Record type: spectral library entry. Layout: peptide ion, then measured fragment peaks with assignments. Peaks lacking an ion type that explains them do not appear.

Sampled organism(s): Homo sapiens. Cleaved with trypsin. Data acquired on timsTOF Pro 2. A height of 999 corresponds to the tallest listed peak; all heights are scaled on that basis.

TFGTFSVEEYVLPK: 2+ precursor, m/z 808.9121
<pre>
1063.563  999 y(9)
1210.632  653 y(10)
877.461  516 y(7)
1368.701  461 y(12)
976.529  296 y(8)
1350.711  165 y(12)-H2O
357.253  155 y(3)
536.252  149 b(5)-H2O
1515.785  139 y(13)
407.199  132 b(4)
221.127  110 a(2)
998.434  108 b(9)
306.144  99 b(3)
722.344  93 b(7)-H2O
379.199  84 a(4)
521.226  82 int(VEEY)
869.407  82 b(8)
1242.558  81 b(11)-H2O
619.387  71 y(5)
389.183  67 b(4)-H2O
1293.673  48 y(11)-H2O
456.327  44 y(4)
748.418  42 y(6)
980.430  41 b(9)-H2O
</pre>
Confidence: 99%

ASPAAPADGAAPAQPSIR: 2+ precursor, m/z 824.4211
<pre>
1250.640  999 y(13)
1489.774  856 y(16)
625.825  384 y(13)++
1321.676  365 y(14)
768.431  354 y(7)
398.201  321 b(5)
839.474  227 y(8)
472.292  106 y(4)
815.419  94 parent-H2O++
738.332  79 b(9)
910.526  76 y(9)
1176.555  54 b(14)
967.531  54 y(10)
327.170  54 b(4)
720.320  39 b(9)-H2O
1082.563  37 y(11)
577.301  26 y(12)++
</pre>
Confidence: 99%

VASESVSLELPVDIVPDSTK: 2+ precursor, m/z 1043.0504
<pre>
2085.086  999 parent
1070.566  809 y(10)
547.267  630 y(5)
1015.524  370 b(10)
1312.695  299 y(12)
1183.654  267 y(11)
902.443  267 b(9)
646.337  219 y(6)
997.515  174 b(10)-H2O
755.389  170 b(8)-H2O
1512.816  155 y(14)
884.430  153 b(9)-H2O
573.283  146 b(6)
555.272  106 b(6)-H2O
773.397  105 b(8)
874.450  99 y(8)
1425.777  88 y(13)
642.303  77 b(7)-H2O
456.206  68 b(5)-H2O
660.314  67 b(7)
759.424  61 y(7)
474.218  51 b(5)
1439.754  34 b(14)
1538.842  29 b(15)
1211.654  29 b(12)
987.532  24 a(10)
387.192  22 b(4)
1520.810  17 b(15)-H2O
545.292  17 a(6)
</pre>
Confidence: 99%